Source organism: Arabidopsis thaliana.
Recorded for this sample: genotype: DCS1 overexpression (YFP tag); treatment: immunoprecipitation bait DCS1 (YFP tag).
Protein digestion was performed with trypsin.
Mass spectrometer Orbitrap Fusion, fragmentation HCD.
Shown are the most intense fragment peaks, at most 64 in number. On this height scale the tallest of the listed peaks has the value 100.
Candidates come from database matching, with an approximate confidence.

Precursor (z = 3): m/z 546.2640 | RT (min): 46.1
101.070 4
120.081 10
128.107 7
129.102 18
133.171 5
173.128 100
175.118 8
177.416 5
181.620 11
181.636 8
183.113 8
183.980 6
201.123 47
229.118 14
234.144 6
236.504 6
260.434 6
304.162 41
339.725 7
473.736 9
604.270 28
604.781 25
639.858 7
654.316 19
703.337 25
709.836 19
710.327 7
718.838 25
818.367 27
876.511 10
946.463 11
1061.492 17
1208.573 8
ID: TVEVFDKDVGQDER
Posterior probability: 99%
Mods: none | Elemental formula: C69H109N19O27 | Theoretical neutral mass: 1635.7740 Da | Bond coverage: 10 of 13 | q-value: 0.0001 | Observed mass: 1635.770 Da
Interpreted peaks:
y1 175.12
y2 304.16
y5 604.27
y6 703.34
y7 818.37
y8 946.46
y8^2+ 473.74
y9 1061.49
y10^2+ 604.78
y11^2+ 654.32
y12^2+ 718.84
b2 201.12
y12-18^2+ 709.84
y12-17^2+ 710.33
b2-18 183.11
a2 173.13
int VE 229.12
imm Q 101.07
imm F 120.08